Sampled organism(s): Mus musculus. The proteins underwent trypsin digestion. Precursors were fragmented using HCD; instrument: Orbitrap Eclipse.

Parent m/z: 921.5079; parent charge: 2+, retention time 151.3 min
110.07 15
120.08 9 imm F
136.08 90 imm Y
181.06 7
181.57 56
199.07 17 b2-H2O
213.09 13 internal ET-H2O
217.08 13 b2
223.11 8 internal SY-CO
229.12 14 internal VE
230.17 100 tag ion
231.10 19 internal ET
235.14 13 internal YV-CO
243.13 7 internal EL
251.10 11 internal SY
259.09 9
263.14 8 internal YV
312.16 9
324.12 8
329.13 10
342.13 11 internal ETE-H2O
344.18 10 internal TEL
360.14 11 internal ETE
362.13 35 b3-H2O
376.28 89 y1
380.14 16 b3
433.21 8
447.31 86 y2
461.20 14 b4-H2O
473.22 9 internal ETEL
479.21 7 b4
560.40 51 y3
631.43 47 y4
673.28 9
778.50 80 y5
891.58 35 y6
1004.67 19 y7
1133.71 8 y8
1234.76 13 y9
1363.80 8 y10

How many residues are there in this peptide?
It contains 14 residues.

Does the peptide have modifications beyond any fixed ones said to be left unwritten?
Yes, it bears a TMT 6/10/11-plex tag on K14.

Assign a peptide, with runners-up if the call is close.
ESYVETELIFALAK[TMT6plex]
ID confidence: 99%